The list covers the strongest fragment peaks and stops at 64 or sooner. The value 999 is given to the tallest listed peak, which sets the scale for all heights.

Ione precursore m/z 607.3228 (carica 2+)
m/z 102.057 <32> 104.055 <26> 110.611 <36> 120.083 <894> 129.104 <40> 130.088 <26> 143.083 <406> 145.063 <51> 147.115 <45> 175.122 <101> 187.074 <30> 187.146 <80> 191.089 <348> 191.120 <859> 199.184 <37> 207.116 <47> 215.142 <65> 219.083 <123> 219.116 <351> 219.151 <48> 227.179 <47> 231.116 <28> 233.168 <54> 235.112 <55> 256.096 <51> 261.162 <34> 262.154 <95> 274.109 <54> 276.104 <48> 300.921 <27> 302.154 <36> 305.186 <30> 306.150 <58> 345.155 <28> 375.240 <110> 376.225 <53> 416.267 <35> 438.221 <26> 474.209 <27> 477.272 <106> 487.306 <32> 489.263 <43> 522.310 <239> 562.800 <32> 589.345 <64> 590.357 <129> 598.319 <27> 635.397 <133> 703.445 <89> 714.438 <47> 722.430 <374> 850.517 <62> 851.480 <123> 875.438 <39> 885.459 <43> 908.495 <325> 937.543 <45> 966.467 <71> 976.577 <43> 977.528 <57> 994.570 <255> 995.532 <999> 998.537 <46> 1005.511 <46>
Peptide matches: {"AFSGESLFLSR": "99%"}
Modified residues: none | Intensity explained: 65% | Bond coverage: 9 of 10 | Neutral mass: 1212.631 Da | Residues whose order the peaks leave open: A1-F2
Identified fragments: {"y1": 175.122, "y2": 262.154, "y3": 375.240, "y4": 522.310, "y5": 635.397, "y6": 722.430, "y7": 851.480, "y8": 908.495, "y9": 995.532, "b2": 219.116, "b3": 306.150, "y9-18^2": 489.263, "y10-18^2": 562.800, "b5-18": 474.209, "a2": 191.120, "p-18^2": 598.319, "int(SG)": 145.063, "int(GE)": 187.074, "int(FS-28)": 207.116, "int(LF-28)": 233.168, "int(FS)": 235.112, "int(SGE-18)": 256.096, "int(LF)": 261.162, "int(SGE)": 274.109, "immonium E": 102.057, "immonium F": 120.083}

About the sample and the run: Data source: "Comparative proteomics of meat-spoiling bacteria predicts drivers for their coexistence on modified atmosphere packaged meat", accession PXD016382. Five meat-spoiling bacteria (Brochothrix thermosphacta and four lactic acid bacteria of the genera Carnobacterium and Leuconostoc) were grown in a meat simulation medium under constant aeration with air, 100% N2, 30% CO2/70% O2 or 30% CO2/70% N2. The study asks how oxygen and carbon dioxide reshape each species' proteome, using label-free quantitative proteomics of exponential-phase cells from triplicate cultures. Experimental condition: material: bacterial cells; medium: meat simulation medium; time: exponential growth phase. The digesting enzyme was trypsin. The peptide ions were fragmented by HCD; the mass spectrometer was Q Exactive HF-X.